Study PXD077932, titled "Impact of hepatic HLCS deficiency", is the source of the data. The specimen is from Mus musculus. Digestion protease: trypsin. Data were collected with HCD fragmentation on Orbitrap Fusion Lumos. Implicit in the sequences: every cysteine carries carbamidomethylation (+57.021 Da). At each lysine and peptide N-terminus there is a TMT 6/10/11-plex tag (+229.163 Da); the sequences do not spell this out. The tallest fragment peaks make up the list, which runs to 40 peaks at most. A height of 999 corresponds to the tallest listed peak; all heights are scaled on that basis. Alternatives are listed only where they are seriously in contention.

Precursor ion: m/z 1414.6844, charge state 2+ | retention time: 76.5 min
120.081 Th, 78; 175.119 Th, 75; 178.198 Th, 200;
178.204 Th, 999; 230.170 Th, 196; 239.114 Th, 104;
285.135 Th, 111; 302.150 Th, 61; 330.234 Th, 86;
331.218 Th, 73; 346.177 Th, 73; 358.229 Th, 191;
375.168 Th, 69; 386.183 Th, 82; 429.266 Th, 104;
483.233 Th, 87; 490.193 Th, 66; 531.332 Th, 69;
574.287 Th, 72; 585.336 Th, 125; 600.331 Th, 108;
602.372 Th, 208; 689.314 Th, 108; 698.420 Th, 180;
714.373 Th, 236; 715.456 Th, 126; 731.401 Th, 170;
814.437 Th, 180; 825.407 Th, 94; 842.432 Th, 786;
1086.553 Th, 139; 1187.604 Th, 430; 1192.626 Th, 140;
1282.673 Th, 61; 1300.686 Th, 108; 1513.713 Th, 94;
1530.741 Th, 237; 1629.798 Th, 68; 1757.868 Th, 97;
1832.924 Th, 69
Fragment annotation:
| m/z | ion |
|---|---|
| 120.08 | F immonium |
| 230.17 | intact tag |
| 239.11 | int HT |
| 285.14 | int FH |
| 330.23 | a1 |
| 346.18 | y3-H2O |
| 358.23 | b1 |
| 386.18 | int FHT |
| 429.27 | b2 |
| 483.23 | y4-H2O |
| 574.29 | int PFTLD |
| 600.33 | b4 |
| 689.31 | int PFTLDD |
| 714.37 | b5 |
| 814.44 | a6 |
| 825.41 | b6-NH3 |
| 842.43 | b6 |
| 1086.55 | b8 |
| 1187.60 | b9 |
| 1282.67 | b10-H2O |
| 1300.69 | b10 |
| 1513.71 | b12-NH3 |
| 1530.74 | b12 |
| 1629.80 | b13 |
| 1757.87 | b14 |
First choice: QAGNNQPFTLDDVQYM(ox)IFHTPF
Certainty: 0.99
Modifications: oxidation on M16; Chemical formula: C126[13C]4H187N30[15N]O38S; Theoretical neutral mass: 2827.3479 Da; Protein match: Hydroxymethylglutaryl-CoA synthase, mitochondrial (Hmgcs2, P54869); Species: Mus musculus; Neutral mass: 2827.354 Da; Peptide ends: one end was not made by the enzyme